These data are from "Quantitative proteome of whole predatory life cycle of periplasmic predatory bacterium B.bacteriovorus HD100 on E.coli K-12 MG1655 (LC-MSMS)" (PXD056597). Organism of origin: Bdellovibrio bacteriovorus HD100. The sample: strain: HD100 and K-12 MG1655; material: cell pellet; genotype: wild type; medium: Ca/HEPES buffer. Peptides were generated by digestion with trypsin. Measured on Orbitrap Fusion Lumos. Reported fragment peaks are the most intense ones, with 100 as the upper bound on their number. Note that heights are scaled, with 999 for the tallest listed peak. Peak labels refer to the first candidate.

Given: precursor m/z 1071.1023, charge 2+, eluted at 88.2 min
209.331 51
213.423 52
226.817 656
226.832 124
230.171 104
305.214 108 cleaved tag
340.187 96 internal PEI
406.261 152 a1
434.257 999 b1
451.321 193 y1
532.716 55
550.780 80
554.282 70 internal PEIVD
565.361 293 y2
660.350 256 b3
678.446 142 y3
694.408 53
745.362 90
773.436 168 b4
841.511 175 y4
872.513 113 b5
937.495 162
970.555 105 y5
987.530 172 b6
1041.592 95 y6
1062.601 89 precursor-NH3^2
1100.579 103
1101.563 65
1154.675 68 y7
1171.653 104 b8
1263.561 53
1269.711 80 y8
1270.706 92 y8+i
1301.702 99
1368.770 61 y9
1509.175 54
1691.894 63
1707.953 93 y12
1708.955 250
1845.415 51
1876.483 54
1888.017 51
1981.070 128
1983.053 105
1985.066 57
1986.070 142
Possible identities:
#1 [+304.2071]-EPEIVDLAEYLNK[+304.2071]	0.99
Molecular formula: C85[13C]14H159N17[15N]4O30
Theoretical neutral mass: 2140.1913 Da
Precursor mass error: -0.6 ppm
Bond coverage: 11 of 12
Species: Bdellovibrio bacteriovorus
Precursor neutral mass: 2140.190 Da
Stretches of unproven order: P2-E3